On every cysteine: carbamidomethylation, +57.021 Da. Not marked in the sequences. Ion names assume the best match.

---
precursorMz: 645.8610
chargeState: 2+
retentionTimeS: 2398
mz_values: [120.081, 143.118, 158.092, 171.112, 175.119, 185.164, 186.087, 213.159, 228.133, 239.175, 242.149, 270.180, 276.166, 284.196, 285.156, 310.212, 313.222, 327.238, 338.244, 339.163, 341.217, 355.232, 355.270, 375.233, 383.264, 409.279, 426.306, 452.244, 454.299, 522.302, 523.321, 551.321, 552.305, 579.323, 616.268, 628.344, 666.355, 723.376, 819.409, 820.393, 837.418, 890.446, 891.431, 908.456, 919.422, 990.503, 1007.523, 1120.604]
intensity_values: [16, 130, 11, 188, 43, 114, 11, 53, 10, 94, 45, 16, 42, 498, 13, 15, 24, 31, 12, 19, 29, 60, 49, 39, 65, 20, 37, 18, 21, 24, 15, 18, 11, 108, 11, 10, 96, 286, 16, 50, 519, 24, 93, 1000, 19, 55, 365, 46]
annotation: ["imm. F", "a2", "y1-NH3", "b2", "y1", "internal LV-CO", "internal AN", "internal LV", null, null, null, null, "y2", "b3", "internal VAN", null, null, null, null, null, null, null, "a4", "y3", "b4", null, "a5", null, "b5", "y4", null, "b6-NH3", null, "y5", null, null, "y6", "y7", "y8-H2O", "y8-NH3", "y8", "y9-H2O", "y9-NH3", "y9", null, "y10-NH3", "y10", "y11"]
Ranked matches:
#1 GLLVANGSGFVTR - 0.99
Calculated monoisotopic mass: 1289.7092 Da
Precursor mass error: -1.3 ppm
Backbone bonds with an ion: 11 of 12
From protein: Peroxisome proliferator-activated receptor delta (PPARD, Q03181)
Location: 302-314
Precursor neutral mass: 1289.707 Da
Order not fixed by the main ion series: G1-L2

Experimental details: Source species: Homo sapiens. The peptide ions were fragmented by HCD.